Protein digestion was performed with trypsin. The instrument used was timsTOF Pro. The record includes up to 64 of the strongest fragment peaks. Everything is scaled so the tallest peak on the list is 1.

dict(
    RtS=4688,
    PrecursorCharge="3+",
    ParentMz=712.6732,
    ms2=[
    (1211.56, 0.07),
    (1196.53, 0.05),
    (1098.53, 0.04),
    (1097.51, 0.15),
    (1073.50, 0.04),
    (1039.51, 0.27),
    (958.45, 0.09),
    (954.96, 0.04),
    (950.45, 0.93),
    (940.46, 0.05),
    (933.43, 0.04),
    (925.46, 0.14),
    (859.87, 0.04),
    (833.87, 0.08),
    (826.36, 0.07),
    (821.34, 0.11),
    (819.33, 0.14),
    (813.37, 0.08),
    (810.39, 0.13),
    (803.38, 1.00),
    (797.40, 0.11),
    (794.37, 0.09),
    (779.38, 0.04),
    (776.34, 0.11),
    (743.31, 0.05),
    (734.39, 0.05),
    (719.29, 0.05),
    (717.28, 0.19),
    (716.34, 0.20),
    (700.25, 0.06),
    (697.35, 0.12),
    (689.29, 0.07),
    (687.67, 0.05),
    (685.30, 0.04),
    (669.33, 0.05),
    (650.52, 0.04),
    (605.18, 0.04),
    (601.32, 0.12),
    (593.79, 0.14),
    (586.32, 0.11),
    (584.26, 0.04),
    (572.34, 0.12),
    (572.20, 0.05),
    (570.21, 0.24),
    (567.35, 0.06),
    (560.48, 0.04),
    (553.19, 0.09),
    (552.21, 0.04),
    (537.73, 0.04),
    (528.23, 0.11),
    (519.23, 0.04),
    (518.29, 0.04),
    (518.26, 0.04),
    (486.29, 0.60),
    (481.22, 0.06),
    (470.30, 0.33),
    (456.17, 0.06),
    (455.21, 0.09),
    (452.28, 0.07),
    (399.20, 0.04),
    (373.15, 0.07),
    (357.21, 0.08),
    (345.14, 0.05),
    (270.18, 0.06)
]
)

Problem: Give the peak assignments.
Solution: 486.29 = y4 | 601.32 = y5 | 716.34 = y6 | 803.38 = y7 | 950.45 = y8 | 1097.51 = y9 | 1211.56 = y10 | 833.87 = y14²⁺ | 357.21 = b3 | 470.30 = b4 | 567.35 = b5 | 797.40 = b7 | 399.20 = b7²⁺ | 925.46 = b8 | 1039.51 = b9 | 593.79 = b10²⁺ | 933.43 = y8-NH3 | 776.34 = y13-H2O²⁺ | 452.28 = b4-H2O | 779.38 = b7-H2O | 455.21 = internal DPLE | 456.17 = internal PDDQ | 570.21 = internal PDDQN | 717.28 = internal PDDQNF

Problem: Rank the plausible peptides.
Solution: DIKIPDDQNFFSDDPLEK 99%

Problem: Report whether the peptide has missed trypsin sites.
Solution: 1 found, after K3.